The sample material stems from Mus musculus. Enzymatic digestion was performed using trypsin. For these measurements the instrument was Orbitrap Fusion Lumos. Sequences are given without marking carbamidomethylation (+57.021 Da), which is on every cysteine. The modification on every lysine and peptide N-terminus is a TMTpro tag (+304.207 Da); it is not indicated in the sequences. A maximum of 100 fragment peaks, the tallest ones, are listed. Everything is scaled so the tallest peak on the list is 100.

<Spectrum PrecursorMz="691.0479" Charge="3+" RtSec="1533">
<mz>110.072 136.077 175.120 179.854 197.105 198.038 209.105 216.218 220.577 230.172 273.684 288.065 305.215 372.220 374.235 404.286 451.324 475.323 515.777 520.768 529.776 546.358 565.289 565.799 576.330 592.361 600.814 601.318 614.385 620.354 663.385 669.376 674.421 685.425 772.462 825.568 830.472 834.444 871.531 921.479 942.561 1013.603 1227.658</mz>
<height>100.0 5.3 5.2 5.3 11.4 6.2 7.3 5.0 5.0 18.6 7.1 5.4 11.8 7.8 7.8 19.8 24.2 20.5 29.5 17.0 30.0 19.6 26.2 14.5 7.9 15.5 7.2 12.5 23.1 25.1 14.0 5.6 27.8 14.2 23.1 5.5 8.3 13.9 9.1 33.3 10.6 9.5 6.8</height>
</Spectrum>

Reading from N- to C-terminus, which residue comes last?
K = lysine.

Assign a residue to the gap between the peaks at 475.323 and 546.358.
It works out to 71.035, which fits alanine (A) (residue mass 71.037).

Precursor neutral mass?
2070.122 Da, which is the difference m/z − 1.00728 multiplied by 3.

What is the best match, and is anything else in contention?
1) VAAQCSHAAVSAYK (prob. 0.99)

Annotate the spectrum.
imm H at 110.072 | imm Y at 136.077 | int(HA) at 209.105 | whole tag at 305.215 | b1 at 404.286 | y1 at 451.324 | b2 at 475.323 | b7-H2O 2+ at 520.768 | b7 2+ at 529.776 | b3 at 546.358 | b8 2+ at 565.289 | b9 2+ at 600.814 | y2 at 614.385 | b4 at 674.421 | y3 at 685.425 | y4 at 772.462 | b5 at 834.444 | y5 at 871.531 | b6 at 921.479 | y6 at 942.561 | y7 at 1013.603

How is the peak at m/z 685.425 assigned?
m/z 685.425: y3, the last 3 residues (AYK), charge 1+.